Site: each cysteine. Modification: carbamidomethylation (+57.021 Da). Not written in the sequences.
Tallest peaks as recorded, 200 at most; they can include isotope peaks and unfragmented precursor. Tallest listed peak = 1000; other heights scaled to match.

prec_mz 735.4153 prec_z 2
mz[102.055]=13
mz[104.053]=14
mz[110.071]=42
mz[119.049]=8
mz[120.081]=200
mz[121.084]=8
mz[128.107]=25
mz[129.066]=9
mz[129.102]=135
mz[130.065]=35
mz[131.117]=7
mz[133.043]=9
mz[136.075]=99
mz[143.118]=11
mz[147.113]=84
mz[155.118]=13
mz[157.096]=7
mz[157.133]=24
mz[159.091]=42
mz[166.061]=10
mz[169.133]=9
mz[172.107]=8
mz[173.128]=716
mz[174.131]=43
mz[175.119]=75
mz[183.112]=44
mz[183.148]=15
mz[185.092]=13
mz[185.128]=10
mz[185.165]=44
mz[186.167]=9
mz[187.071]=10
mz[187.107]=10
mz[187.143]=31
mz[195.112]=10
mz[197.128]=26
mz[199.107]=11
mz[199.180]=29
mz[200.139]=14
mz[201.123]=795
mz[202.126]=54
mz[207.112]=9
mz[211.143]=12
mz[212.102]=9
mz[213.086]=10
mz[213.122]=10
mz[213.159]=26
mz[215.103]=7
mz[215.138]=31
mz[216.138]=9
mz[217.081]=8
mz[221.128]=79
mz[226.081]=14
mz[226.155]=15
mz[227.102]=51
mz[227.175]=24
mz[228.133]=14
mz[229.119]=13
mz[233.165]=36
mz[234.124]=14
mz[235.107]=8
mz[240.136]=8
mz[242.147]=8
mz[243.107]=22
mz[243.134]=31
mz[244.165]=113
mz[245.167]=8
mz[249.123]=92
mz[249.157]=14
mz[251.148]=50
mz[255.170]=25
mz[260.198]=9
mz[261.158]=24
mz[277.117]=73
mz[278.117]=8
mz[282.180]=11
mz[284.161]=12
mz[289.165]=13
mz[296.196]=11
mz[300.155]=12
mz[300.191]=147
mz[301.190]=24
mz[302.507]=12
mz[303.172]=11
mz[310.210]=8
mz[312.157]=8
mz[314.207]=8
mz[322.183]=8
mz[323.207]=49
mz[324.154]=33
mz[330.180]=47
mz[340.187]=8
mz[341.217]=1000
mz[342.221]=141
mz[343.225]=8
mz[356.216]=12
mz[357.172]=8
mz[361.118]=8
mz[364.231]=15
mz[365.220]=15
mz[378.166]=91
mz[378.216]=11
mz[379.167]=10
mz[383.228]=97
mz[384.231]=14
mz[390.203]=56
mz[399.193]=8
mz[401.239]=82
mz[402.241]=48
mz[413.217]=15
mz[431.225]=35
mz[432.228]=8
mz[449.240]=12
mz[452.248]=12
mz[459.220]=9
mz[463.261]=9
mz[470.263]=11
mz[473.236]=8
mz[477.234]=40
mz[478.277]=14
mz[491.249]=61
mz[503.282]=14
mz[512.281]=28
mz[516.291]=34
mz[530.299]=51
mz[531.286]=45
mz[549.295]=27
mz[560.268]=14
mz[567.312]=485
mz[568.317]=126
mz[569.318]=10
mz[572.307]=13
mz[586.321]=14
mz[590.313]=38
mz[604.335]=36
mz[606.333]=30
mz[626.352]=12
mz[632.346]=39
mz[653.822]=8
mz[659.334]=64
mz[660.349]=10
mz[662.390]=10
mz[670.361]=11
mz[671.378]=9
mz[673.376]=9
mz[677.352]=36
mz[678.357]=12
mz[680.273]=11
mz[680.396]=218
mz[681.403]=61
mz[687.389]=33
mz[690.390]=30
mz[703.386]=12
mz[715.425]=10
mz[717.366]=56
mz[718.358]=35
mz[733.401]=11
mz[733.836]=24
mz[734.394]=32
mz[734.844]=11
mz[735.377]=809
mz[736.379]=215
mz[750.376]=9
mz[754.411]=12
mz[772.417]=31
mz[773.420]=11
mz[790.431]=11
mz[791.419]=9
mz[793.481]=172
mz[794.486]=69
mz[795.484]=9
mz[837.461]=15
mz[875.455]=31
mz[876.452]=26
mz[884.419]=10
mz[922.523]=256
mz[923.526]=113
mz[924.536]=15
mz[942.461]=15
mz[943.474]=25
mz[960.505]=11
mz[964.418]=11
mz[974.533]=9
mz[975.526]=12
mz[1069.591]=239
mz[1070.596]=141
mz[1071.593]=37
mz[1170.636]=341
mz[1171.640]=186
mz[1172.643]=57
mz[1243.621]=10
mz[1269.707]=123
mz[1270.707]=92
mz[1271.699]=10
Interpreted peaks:
y1 +K	147.113
y2 +P	244.165
y3 +P	341.217
y4 +E	470.263
y5 +P	567.312
y6 +L	680.396
y7 +I	793.481
y8 +E	922.523
y9 +F	1069.591
y10 +T	1170.636
y11 +V	1269.707
b2 +SI	201.123
b3 +V	300.191
b4 +T	401.239
b6 +FE	677.352
b7 +I	790.431
y1-H2O	129.102
y2-H2O	226.155
y3-H2O	323.207
y4-H2O	452.248
y6-H2O	662.390
y11-H2O²⁺	626.352
b2-H2O	183.112
b3-H2O	282.180
b4-H2O	383.228
b5-H2O	530.299
b6-H2O	659.334
b7-H2O	772.417
a2	173.128
internal-LP-CO	183.148
internal-IV-CO	185.165
internal-PP	195.112
internal-PE-CO	199.107
internal-IL-CO	199.180
internal-LP	211.143
internal-IV	213.159
internal-EI-CO	215.138
internal-TF-CO	221.128
internal-PE	227.102
internal-IL	227.175
internal-EI	243.134
internal-TF	249.123
internal-FE	277.117
internal-IVT-H2O	296.196
internal-IVT	314.207
internal-PEP	324.154
internal-LPE	340.187
internal-EIL	356.216
internal-TFE	378.166
internal-FEI	390.203
internal-VTFE	477.234
internal-TFEI	491.249
internal-FEIL	503.282
imm(E)	102.055
imm(F)	120.081
imm(F) isotope	121.084
a2 isotope	174.131
internal-IV-CO isotope	186.167
b2 isotope	202.126
y2 isotope	245.167
y3 isotope	342.221
y3 2nd isotope	343.225
internal-TFE isotope	379.167
b4-H2O isotope	384.231
b4 isotope	402.241
y5 isotope	568.317
y5 2nd isotope	569.318
b6 isotope	678.357
y6 isotope	681.403
b7-H2O isotope	773.420
y7 isotope	794.486
y7 2nd isotope	795.484
y8 isotope	923.526
y8 2nd isotope	924.536
y9 isotope	1070.596
y9 2nd isotope	1071.593
y10 isotope	1171.640
y10 2nd isotope	1172.643
y11 isotope	1270.707
Call: SIVTFEILPEPPK
ID confidence: 0.99
Modifications: none; Molecular formula: C70H112N14O20; Calculated monoisotopic mass: 1468.8177 Da; Precursor error: -1.1 ppm; Intensity explained: 71%; Precursor neutral mass: 1468.816 Da; Residues the ladder does not order: S1-I2

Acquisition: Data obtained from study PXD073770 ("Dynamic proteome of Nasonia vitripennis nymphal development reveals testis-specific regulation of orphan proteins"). Taxonomy: Nasonia vitripennis. For digestion, trypsin was used. Mass spectrometer used: Q Exactive HF.